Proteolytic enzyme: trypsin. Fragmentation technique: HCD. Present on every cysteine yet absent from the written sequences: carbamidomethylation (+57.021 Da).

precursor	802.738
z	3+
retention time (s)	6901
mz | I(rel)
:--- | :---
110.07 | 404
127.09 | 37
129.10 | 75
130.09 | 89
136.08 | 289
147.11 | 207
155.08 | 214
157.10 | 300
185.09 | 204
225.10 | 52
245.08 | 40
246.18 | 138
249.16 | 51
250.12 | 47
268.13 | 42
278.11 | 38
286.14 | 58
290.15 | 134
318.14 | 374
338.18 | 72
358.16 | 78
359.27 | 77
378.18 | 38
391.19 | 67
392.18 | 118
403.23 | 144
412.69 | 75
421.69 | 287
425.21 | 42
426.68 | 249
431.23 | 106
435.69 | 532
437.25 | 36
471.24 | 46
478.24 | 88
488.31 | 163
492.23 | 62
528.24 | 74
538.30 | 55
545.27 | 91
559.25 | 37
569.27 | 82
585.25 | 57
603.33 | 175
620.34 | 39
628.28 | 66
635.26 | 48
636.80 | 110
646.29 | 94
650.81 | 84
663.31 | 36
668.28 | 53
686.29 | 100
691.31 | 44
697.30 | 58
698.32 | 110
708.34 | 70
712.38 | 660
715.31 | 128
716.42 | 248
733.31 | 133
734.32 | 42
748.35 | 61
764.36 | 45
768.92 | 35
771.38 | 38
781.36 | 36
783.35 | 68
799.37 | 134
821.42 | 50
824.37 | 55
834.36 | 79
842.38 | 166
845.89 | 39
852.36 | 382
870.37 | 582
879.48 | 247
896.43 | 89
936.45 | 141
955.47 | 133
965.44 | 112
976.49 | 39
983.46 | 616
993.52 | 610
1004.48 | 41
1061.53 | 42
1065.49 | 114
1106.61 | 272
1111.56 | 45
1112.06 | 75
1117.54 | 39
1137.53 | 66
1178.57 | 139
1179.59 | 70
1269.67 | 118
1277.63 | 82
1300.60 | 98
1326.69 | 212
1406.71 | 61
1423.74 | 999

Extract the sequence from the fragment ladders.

Precursor at m/z 802.738 and 3+, hence neutral mass 2405.192 Da.

Stepping through the y ions from the C-terminus, beginning from water plus a proton (19.018):
y1 147.11: +128.09 = K
y2 246.18: +99.07 = V
y3 359.27: +113.09 = L/I
y4 488.31: +129.04 = E
y5 603.33: +115.02 = D
y6 716.42: +113.09 = L/I
y7 879.48: +163.06 = Y
y8 993.52: +114.04 = N
y9 1106.61: +113.09 = L/I
y10 1269.67: +163.06 = Y
y11 1326.69: +57.02 = G
y12 1423.74: +97.05 = P
What is left from the last y ion to MH+: 982.46 = a gap of unknown composition

Here is the b series, read from the N-terminus and starting from a proton (1.007):
b2 185.09: +184.08 = a gap that may be P + S (this step gives no order)
b3 286.14: +101.05 = T
b(n) 646.29: +360.15 = a gap of unknown composition
b(n) 870.37: +224.08 = a gap that may be H + S (this step gives no order)
b(n) 983.46: +113.09 = L/I
b(n) 1137.53: +154.07 = a gap that may be G + P (this step gives no order)
b(n) 1300.60: +163.07 = Y

That gives [gap 184.08]T[gap 360.15][gap 224.08]LPGYLNYLDELVK; these steps do not settle the rest. Each L may be isoleucine.

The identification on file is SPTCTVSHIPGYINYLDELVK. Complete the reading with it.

The gap of 184.08 is SP, calculated 184.085.
The gap of 360.15 is C(cam)TV, calculated 360.147.
The gap of 224.08 is SH, calculated 224.091.
Whole peptide: calculated 2405.194 Da, measured 2405.192.

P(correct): 98%
Matched peaks:
110.07	imm(H)
127.09	int. PG-CO
129.10	y1-H2O
130.09	y1-NH3
136.08	imm(Y)
147.11	y1
155.08	int. PG
157.10	a2
185.09	b2
225.10	int. SH
245.08	int. DE
246.18	y2
250.12	int. NY-CO
268.13	b3-H2O
278.11	int. NY
286.14	b3
318.14	int. PGY
338.18	int. SHI
358.16	int. LDE
359.27	y3
391.19	int. YIN
425.21	int. TVSH
426.68	b8-H2O²⁺
431.23	int. IPGY
435.69	b8²⁺
437.25	int. VSHI
471.24	int. LDEL
488.31	y4
492.23	b9²⁺
545.27	int. PGYIN
559.25	int. PTCTV
569.27	b11²⁺
603.33	y5
628.28	b6-H2O
646.29	b6
650.81	b12²⁺
708.34	int. PGYINY
712.38	y12²⁺
715.31	b7-H2O
716.42	y6
764.36	b14²⁺
768.92	y13²⁺
842.38	a8
845.89	b15²⁺
852.36	b8-H2O
870.37	b8
879.48	y7
955.47	a9
965.44	b9-H2O
976.49	y8-NH3
983.46	b9
993.52	y8
1106.61	y9
1111.56	y19²⁺
1112.06	y19²⁺ M+1
1137.53	b11
1269.67	y10
1300.60	b12
1326.69	y11
1406.71	y12-NH3
1423.74	y12